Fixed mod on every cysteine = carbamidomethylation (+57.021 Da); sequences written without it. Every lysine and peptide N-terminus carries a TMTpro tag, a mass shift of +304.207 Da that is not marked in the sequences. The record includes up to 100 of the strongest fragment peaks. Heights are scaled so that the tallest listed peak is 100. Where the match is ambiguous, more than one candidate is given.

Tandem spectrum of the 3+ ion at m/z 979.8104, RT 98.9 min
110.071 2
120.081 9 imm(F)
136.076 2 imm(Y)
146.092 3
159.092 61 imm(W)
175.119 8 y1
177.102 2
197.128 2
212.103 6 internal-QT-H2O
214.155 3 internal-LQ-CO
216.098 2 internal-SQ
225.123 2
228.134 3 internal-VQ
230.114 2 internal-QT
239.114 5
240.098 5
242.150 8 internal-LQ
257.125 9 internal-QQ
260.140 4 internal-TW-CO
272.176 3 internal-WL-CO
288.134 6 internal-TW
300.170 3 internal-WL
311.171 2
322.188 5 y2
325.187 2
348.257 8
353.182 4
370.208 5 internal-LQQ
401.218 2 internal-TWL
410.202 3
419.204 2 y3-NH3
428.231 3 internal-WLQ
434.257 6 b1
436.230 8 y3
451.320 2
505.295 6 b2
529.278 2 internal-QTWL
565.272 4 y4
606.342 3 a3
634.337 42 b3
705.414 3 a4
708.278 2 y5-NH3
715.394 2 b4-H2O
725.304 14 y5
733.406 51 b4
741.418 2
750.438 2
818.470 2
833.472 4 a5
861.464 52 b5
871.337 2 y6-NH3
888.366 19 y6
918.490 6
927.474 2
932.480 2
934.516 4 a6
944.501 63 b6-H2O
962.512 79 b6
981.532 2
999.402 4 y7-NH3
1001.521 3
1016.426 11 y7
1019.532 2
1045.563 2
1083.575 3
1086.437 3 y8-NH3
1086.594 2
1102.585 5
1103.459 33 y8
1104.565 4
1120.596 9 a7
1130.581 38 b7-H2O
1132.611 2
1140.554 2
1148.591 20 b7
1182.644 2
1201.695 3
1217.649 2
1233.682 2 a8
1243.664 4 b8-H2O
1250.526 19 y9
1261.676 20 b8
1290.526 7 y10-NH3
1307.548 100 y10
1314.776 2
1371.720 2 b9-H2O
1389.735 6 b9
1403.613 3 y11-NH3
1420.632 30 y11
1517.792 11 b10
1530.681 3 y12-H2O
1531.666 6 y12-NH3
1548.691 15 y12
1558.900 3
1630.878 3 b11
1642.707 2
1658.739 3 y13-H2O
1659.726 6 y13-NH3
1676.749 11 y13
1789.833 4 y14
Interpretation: EAEVQTWLQQIGFSQYCENFR - 99%
Calculated mass: 2936.4088 Da; Share of listed intensity explained: 90%; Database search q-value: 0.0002; Protein: NAD(+) hydrolase SARM1 (Sarm1, D3ZUM2); Residues: 414-434; Residues whose order the peaks leave open: none

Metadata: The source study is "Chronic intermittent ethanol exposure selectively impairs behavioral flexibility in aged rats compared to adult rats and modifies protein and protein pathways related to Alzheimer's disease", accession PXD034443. In terms of species, the sample is from Rattus norvegicus. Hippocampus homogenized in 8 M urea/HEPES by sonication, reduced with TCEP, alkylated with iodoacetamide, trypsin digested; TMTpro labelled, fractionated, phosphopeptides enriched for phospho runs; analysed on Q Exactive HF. The sample: material: hippocampus; time: aged (70 weeks old at start); tmt mix: ethanol gavage and water gavage rats; fraction: 7. Proteolysis: trypsin. MS used: Q Exactive HF.